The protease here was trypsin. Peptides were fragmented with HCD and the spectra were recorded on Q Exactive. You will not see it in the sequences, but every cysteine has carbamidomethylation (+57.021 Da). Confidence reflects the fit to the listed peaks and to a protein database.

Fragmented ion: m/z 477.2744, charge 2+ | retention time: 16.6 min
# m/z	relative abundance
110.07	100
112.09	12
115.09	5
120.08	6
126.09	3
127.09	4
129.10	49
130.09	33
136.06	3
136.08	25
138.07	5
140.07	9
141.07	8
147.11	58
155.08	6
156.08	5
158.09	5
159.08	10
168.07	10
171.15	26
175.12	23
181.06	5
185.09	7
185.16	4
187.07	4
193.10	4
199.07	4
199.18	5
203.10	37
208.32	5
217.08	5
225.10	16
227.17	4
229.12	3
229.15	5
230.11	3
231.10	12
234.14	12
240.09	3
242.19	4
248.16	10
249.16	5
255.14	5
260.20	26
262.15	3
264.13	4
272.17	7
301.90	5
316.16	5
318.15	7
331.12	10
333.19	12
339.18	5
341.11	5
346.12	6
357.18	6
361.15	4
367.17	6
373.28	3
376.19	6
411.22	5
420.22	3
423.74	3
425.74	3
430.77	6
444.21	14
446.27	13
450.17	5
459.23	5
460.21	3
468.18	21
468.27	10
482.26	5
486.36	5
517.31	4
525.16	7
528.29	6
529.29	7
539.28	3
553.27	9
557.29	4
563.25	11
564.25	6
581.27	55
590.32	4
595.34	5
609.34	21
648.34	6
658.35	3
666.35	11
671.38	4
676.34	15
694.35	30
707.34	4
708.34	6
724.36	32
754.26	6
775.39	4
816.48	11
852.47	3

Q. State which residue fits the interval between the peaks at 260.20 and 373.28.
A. The residue mass of leucine or isoleucine (L/I) is 113.08, which matches the gap of 113.08.

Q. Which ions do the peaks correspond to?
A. 147.11 is y1 +K; 260.20 is y2 +I; 373.28 is y3 +I; 486.36 is y4 +L; 816.48 is y7 +SQD; 225.10 is b2 +HS; 468.18 is b4 +QD; 581.27 is b5 +L; 694.35 is b6 +I; 129.10 is y1-H2O; 130.09 is y1-NH3; 242.19 is y2-H2O; 450.17 is b4-H2O; 563.25 is b5-H2O; 676.34 is b6-H2O; 553.27 is a5; 666.35 is a6; 468.27 is p-H2O++; 331.12 is internal SQD; 357.18 is internal QDL; 444.21 is internal SQDL; 110.07 is imm. H

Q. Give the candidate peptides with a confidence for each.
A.
1. HSQDLIIK (confidence 99%)

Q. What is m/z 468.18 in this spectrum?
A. m/z 468.18 corresponds to b4, i.e. the first 4 residues (HSQD), charge 1+.

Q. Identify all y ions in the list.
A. y1, y2, y3, y4 and y7.

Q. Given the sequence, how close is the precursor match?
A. The expected m/z is 477.2744, making the error +0.1 ppm.